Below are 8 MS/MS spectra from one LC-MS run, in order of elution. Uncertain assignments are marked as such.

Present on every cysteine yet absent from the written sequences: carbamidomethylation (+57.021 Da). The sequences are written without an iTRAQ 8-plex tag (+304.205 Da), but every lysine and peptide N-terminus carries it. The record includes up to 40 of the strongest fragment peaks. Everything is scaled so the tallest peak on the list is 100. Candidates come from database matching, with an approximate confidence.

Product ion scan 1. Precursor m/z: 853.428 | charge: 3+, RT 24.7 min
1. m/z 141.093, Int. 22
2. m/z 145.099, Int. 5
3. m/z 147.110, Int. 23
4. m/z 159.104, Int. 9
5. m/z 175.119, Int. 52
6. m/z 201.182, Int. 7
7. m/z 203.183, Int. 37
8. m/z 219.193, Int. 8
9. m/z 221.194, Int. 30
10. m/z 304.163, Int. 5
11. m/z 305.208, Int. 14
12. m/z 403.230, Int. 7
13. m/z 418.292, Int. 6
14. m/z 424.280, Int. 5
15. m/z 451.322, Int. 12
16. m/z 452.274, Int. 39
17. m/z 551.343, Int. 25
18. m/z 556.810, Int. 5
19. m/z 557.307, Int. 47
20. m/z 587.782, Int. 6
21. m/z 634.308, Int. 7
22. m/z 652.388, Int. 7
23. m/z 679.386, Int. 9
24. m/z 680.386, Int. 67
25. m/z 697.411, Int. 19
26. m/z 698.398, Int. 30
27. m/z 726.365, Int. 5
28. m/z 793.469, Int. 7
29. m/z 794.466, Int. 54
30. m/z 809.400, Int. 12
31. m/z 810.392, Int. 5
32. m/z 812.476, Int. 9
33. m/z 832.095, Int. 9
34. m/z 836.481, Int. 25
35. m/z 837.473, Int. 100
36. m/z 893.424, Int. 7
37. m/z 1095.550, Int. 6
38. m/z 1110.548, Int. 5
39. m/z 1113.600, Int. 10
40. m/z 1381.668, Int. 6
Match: TCKDPSSPGFM[Oxidation]CDK
Chance of being right: 90%
Not ruled out: none close
Modified residues: oxidation on M11
Theoretical neutral mass: 2557.2743 Da
Protein match: Peritrophin-44-like protein (C7M84_000705, A0A3R7PRT5)
Stretches of unproven order: T1-D4, P5-S7, P8-M11, C12-D13
Fragment ions: 557.307 -> b4++, 305.208 -> whole tag, 451.322 -> y1+, 809.400 -> y4-CH4SO+, 1113.600 -> b4+, 832.095 -> parent-CH4SO+++, 587.782 -> y7++, 1110.548 -> y7-CH4SO+, 726.365 -> y3+

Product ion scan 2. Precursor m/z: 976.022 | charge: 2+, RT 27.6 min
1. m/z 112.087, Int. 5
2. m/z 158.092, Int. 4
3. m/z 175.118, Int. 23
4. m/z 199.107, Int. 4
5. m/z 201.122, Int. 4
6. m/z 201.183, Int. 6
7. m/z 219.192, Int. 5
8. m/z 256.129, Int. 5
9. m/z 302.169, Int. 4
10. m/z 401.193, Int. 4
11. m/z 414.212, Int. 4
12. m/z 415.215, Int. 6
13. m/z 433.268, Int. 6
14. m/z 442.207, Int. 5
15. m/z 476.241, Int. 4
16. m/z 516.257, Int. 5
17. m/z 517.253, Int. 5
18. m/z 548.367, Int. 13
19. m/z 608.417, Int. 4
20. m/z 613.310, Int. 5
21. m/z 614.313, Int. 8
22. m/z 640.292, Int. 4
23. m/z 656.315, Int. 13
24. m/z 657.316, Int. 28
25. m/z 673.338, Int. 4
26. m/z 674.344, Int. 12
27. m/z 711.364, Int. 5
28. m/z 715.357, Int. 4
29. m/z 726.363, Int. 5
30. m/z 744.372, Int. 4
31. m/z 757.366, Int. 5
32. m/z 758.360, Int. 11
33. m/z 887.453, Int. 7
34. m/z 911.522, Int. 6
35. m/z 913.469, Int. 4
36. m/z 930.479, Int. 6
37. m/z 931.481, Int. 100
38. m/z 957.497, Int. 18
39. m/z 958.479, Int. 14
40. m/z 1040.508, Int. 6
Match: QYDITDPEHPK
Chance of being right: 90%
Not ruled out: none close
Modified residues: only the fixed ones
Theoretical neutral mass: 1950.0308 Da
Stretches of unproven order: Y2-D3, I4-D6, P7-H9, P10-K11
Fragment ions: 548.367 -> y2+, 911.522 -> y5+, 1040.508 -> b6+, 433.268 -> b1+, 711.364 -> b3+

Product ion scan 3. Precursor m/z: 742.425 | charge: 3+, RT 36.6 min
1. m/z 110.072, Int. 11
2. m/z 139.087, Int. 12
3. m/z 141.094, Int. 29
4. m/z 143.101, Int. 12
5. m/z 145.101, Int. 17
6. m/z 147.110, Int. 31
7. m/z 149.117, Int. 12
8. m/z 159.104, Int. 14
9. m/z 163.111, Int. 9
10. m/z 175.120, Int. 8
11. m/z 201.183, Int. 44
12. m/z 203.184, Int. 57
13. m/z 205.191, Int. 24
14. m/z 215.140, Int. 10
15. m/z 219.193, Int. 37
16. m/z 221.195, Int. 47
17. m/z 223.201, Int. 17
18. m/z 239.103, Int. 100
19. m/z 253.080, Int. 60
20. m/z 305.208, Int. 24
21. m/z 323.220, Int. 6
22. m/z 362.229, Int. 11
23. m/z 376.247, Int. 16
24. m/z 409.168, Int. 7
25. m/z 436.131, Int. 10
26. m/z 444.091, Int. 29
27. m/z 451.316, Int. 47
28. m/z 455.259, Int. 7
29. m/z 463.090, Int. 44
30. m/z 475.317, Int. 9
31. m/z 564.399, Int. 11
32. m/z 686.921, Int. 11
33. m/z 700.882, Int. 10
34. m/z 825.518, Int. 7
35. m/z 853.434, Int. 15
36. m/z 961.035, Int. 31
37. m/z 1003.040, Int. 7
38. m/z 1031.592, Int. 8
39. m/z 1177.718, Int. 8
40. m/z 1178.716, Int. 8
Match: GGTFADKDNFLK
Chance of being right: 90%
Not ruled out: none close
Modified residues: only the fixed ones
Theoretical neutral mass: 2224.2620 Da
Protein match: Chitinase (C7M84_004889, A0A423TJ81)
Stretches of unproven order: G2-D6, K7-D8, N9-F10
Fragment ions: 451.316 -> y1+, 305.208 -> whole tag, 853.434 -> b6+, 564.399 -> y2+, 362.229 -> b1+, 686.921 -> y6++, 700.882 -> b8++

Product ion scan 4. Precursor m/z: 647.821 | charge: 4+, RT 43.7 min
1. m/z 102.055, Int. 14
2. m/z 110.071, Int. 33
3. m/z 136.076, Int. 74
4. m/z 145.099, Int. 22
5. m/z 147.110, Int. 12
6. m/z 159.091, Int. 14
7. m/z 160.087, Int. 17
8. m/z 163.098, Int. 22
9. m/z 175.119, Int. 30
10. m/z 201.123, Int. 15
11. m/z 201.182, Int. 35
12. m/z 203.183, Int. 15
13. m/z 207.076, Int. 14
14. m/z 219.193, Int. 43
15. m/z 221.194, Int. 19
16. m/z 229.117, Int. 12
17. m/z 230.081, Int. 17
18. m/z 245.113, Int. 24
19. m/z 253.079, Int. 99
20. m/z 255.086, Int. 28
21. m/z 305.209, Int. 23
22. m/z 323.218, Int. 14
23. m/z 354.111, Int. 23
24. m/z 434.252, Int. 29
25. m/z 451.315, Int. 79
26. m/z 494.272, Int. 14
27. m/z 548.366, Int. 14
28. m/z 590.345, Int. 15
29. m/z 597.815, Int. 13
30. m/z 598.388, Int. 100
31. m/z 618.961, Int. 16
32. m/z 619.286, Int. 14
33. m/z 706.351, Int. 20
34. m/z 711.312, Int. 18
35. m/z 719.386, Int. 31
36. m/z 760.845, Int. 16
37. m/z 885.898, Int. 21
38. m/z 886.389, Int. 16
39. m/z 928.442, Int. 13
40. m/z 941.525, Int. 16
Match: EVGEVSYVEMFNDENNRPR
Chance of being right: 90%
Not ruled out: none close
Modified residues: only the fixed ones
Theoretical neutral mass: 2587.2280 Da
Protein match: Putative heterogeneous nuclear ribonucleoprotein M-like isoform X1 (C7M84_020317, A0A3R7SHU0)
Stretches of unproven order: V2-G3, S6-Y7, E9-P18
Fragment ions: 136.076 -> imm(Y), 719.386 -> b4+, 175.119 -> y1+, 434.252 -> b1+, 885.898 -> y14++, 711.312 -> y11++, 760.845 -> y12++, 590.345 -> b3+, 102.055 -> imm(E)

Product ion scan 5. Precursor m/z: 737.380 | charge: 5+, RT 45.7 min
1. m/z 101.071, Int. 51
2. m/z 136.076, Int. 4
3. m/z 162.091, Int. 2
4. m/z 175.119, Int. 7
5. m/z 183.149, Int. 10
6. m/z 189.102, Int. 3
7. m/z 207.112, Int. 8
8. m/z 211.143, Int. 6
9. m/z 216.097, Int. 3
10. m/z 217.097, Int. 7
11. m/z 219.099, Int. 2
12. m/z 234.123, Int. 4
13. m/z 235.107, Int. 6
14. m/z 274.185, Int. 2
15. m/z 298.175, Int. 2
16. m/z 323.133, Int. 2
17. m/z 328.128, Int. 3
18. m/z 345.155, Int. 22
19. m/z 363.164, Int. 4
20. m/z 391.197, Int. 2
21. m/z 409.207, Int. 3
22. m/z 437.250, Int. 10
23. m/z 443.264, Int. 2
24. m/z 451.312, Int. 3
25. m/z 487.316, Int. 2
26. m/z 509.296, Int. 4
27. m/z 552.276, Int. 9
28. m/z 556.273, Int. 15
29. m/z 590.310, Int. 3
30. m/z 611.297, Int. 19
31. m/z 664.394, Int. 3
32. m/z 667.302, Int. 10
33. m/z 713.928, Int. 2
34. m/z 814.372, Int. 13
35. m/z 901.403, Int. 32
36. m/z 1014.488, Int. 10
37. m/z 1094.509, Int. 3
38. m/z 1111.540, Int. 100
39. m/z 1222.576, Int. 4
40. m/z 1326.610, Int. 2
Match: KHVGPEAVYPFDFAHTEETESIMQVGR
Chance of being right: 60%
Not ruled out: none close
Fragment ions: 101.071 -> imm(Q), 175.119 -> y1+, 136.076 -> imm(Y), 590.310 -> y5+, 664.394 -> b7++, 713.928 -> b8++, 443.264 -> b7+++, 487.316 -> b3++

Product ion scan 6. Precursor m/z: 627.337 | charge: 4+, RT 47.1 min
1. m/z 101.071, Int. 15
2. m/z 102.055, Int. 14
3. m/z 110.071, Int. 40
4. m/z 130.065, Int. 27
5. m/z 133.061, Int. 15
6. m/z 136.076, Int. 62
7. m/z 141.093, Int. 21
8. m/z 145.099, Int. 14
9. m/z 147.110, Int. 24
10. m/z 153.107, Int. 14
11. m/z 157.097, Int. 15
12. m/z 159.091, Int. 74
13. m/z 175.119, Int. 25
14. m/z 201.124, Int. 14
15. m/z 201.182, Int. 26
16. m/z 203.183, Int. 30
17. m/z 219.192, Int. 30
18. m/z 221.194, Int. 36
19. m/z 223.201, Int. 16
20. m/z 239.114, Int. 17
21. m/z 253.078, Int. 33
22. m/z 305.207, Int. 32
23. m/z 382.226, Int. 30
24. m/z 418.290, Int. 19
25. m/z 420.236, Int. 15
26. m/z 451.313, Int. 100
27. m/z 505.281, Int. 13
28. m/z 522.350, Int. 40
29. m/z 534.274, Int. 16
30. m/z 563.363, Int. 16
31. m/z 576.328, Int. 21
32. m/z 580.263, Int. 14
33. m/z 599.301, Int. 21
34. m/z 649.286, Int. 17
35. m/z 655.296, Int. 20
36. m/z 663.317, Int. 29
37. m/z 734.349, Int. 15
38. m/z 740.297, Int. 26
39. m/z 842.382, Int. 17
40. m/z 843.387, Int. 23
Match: DNEAGGTYGTGLIVANFAK
Chance of being right: 90%
Not ruled out: none close
Modified residues: only the fixed ones
Theoretical neutral mass: 2505.3325 Da
Protein match: Chitin-binding type-4 domain-containing protein (C7M84_002279, A0A3R7QUR6)
Stretches of unproven order: G5-F17
Fragment ions: 451.313 -> y1+, 136.076 -> imm(Y), 522.350 -> y2+, 305.207 -> whole tag, 663.317 -> b3+, 534.274 -> b2+, 420.236 -> b1+, 734.349 -> b4+, 102.055 -> imm(E)

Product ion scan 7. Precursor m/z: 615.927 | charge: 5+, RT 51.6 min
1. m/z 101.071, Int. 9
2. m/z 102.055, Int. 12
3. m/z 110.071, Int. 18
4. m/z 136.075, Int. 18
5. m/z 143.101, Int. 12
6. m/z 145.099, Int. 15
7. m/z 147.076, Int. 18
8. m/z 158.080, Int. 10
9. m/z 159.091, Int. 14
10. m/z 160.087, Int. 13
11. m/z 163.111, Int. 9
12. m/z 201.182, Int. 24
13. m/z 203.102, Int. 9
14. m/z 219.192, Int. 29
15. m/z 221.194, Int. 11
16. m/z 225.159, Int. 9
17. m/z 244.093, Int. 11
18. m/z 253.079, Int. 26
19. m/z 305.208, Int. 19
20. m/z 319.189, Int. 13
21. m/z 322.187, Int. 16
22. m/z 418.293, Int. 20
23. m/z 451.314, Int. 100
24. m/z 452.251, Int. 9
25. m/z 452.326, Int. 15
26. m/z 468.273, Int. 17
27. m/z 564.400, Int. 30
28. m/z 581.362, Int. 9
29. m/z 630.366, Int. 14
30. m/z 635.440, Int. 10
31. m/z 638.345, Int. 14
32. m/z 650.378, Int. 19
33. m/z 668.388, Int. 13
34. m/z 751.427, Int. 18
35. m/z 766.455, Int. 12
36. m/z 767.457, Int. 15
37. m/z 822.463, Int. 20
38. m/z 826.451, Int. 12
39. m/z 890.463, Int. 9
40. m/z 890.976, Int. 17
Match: YLSVLTETTTCNEGTVVHSLDK
Chance of being right: 90%
Not ruled out: none close
Modified residues: only the fixed ones
Theoretical neutral mass: 3074.6055 Da
Protein match: Oplophorus-luciferin 2-monooxygenase non-catalytic subunit (C7M84_006288, A0A3R7P4H1)
Stretches of unproven order: L5-E13, G14-H18, S19-D21
Fragment ions: 451.314 -> y1+, 650.378 -> b3-H2O+, 305.208 -> whole tag, 136.075 -> imm(Y), 110.071 -> imm(H), 468.273 -> b1+, 767.457 -> b4+, 630.366 -> y9++, 668.388 -> b3+, 102.055 -> imm(E), 766.455 -> y4+, 581.362 -> b2+

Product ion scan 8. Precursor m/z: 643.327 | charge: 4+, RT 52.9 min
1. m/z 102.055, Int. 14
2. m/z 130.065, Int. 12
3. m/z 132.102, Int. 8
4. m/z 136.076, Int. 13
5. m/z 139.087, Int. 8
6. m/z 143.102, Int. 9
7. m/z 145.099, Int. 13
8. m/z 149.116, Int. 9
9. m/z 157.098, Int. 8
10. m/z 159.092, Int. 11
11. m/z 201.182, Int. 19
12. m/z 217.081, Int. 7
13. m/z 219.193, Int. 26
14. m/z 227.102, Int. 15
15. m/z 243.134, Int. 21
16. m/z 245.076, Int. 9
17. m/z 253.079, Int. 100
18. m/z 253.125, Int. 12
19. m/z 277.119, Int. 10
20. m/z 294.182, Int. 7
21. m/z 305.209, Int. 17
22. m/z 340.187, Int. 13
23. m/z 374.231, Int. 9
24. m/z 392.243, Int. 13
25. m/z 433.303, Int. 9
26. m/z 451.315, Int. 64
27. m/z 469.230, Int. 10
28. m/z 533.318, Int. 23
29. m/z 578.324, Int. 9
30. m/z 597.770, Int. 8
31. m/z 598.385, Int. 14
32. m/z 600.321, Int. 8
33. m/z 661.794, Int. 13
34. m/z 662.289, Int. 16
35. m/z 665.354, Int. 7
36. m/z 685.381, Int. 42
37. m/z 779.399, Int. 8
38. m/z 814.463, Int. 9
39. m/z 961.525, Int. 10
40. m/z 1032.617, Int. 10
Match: SWSNTDTDEVAVFESFK
Chance of being right: 99%
Not ruled out: none close
Modified residues: only the fixed ones
Theoretical neutral mass: 2569.2798 Da
Protein match: Calcium-activated chloride channel regulator-1-like protein (A0A7U3TPT3)
Stretches of unproven order: T5-V12, E14-S15
Fragment ions: 451.315 -> y1+, 598.385 -> y2+, 102.055 -> imm(E), 392.243 -> b1+, 159.092 -> imm(W), 961.525 -> y5+, 578.324 -> b2+, 814.463 -> y4+, 779.399 -> b4+, 665.354 -> b3+

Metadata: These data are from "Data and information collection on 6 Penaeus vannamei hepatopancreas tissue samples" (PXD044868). The sample was sourced from Penaeus vannamei. The sample: material: hepatopancreas; treatment: white spot syndrome virus infection; time: 12 h post infection. Proteins were cut into peptides with trypsin. MS/MS acquired on Q Exactive HF.